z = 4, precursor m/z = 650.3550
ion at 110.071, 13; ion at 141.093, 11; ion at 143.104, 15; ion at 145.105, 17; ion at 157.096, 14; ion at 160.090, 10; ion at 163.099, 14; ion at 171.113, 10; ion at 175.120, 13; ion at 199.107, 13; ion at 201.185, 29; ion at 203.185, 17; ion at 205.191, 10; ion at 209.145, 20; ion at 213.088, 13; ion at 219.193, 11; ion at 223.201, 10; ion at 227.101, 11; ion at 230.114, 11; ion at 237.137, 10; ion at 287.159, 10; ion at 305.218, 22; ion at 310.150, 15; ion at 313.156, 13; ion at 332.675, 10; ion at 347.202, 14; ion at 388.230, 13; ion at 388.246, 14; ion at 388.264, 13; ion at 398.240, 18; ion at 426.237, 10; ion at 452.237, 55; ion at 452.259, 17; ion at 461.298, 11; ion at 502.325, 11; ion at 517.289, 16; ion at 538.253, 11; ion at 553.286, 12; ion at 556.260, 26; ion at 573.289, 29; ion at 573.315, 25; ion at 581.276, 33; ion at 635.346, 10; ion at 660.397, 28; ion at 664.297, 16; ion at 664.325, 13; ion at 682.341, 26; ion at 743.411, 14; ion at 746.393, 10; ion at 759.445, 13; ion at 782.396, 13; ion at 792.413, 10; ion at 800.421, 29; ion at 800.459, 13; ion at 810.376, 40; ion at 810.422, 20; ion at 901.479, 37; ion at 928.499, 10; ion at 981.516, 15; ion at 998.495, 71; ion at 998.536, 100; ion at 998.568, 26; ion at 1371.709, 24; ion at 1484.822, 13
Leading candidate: [+304.2054]-M[+15.9949]ETQLSASK[+304.2054]PTGGLPETAR
Confidence in the match: 0.99
Molecular formula: C96[13C]14H188N30[15N]2O37S; Intensity explained: 28%; Cleavages seen: 9 of 18; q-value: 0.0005; Source protein: Microtubule actin crosslinking factor 1 (MACF1, A0ABI8AGN4); Position in protein: 6481-6499; Protein's organism: Felis catus; Stretches of unproven order: M1-T3, Q4-A7, S8-K9, G13-L14, P15-E16, T17-A18
Ion assignments: y10 (998.536) | y9 (901.479) | y5 (573.289) | y8 (800.421) | b3 (682.341) | y10-NH3 (981.516) | y7 (743.411) | y3 (347.202) | y12++ (759.445) | b3-H2O (664.325) | y1 (175.120) | a2 (553.286) | y4-NH3++ (230.114) | internal-PTGGL (426.237) | b12++ (928.499)

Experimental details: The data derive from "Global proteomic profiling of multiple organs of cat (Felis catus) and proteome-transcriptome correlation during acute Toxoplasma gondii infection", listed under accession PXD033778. Biological source: Felis catus. Sample details: time: 7 days post-infection. Proteins were subjected to digestion with trypsin. Mass spectrometer used: TripleTOF 5600.